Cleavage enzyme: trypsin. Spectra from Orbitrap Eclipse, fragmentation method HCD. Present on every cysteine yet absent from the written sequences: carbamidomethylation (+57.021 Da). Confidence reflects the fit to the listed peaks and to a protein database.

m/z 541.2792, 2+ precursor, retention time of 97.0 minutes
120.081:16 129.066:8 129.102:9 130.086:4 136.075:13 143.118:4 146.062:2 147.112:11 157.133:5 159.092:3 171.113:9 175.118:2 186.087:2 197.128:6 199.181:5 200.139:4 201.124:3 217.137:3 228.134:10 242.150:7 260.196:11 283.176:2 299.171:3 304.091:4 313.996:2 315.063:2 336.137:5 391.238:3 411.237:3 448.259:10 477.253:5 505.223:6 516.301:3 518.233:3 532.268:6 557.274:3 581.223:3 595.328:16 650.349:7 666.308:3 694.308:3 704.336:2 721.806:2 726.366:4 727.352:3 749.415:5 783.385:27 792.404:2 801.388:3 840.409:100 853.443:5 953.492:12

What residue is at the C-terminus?
K (lysine).

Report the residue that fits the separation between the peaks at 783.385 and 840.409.
The step is 57.024; glycine (G) has residue mass 57.021 and matches it.

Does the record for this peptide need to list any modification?
Negative.

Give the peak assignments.
147.11 = y(1); 260.20 = y(2); 391.24 = y(3); 448.26 = y(4); 595.33 = y(5); 726.37 = y(6); 783.39 = y(7); 840.41 = y(8); 953.49 = y(9); 477.25 = y(9)(2+); 129.07 = b(2); 242.15 = b(3); 299.17 = b(4); 129.10 = y(1)-18; 130.09 = y(1)-17; 532.27 = p-18(2+); 143.12 = int. LG-28; 171.11 = int. LG; 228.13 = int. LGG; 336.14 = int. GMF; 120.08 = imm. F

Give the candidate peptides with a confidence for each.
1. GALGGMFGMLK 99%

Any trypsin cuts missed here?
No missed sites.